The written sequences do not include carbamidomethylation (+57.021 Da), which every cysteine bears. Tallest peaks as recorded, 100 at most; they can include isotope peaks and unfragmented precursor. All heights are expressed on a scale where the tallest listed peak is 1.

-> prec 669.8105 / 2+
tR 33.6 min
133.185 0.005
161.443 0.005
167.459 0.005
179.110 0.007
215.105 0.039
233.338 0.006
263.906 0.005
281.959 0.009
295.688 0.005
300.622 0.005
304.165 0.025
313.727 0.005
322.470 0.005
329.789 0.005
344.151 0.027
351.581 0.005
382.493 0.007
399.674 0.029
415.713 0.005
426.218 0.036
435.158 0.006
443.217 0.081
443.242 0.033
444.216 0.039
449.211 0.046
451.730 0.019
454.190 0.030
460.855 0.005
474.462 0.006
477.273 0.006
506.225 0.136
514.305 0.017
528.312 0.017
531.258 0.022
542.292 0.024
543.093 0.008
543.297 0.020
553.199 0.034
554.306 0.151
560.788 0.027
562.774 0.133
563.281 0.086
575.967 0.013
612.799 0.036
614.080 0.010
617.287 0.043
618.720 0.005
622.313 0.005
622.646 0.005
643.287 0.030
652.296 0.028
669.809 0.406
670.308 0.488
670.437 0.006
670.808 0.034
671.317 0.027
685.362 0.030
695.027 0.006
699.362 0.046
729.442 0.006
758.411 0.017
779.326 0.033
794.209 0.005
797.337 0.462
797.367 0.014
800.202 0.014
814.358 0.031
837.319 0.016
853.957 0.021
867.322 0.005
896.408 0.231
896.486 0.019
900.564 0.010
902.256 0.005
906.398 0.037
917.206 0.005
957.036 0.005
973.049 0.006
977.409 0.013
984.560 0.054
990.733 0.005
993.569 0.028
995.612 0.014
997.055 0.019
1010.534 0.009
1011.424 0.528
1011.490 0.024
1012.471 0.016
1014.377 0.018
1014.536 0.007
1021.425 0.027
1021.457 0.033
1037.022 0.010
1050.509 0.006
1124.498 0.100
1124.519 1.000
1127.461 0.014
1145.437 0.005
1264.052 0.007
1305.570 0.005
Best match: DVLDVY[Phospho]IEHR
Probability correct: 99%
Modified residues: phosphorylation on Y6; Precursor mass error: +3.6 ppm; Explained intensity: 73%; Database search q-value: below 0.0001; Organism: Homo sapiens; Precursor neutral mass: 1337.606 Da
Peak labels:
- b2, 215.105
- b4, 443.217
- b4 M+1, 444.216
- y7(2+), 506.225
- b5, 542.292
- y4, 554.306
- y8(2+), 562.774
- y8(2+) M+1, 563.281
- parent(2+), 669.809
- parent(2+) M+1, 670.308
- parent(2+) M+2, 670.808
- y5-H2O, 779.326
- y5, 797.337
- y6, 896.408
- y7, 1011.424
- y8, 1124.519

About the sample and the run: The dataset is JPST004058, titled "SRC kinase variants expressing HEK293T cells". The biological source of the sample is Homo sapiens. Conditions of this sample: strain: HEK293T; material: cell lysate; extract: TiO2 phosphopeptide enrichment. The peptides result from digestion with trypsin.